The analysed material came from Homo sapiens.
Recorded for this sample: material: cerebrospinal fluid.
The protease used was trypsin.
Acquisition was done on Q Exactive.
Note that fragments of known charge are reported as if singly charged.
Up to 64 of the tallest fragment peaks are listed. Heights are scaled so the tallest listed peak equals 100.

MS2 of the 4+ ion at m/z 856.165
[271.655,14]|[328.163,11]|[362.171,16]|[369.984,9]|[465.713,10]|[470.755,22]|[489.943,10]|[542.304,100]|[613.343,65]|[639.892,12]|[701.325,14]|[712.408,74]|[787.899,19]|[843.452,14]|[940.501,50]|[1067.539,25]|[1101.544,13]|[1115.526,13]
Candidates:
#1 VQALNDMGFAPEPAVVM(+15.99)GHSGEDLPMVAPGNVR (prob. 30%)
#2 VQALNDM(+15.99)GFAPEPAVVMGHSGEDLPMVAPGNVR (prob. 30%)
#3 anything else (prob. 40%)
The site of the modification is ambiguous.
Observed mass: 3420.631 Da
Ion assignments (best match):
[271.655,14] <y5++>|[328.163,11] <n/a>|[362.171,16] <n/a>|[369.984,9] <n/a>|[465.713,10] <n/a>|[470.755,22] <y9++>|[489.943,10] <n/a>|[542.304,100] <y5+>|[613.343,65] <y6+>|[639.892,12] <n/a>|[701.325,14] <n/a>|[712.408,74] <y7+>|[787.899,19] <n/a>|[843.452,14] <y8+>|[940.501,50] <y9+>|[1067.539,25] <n/a>|[1101.544,13] <n/a>|[1115.526,13] <n/a>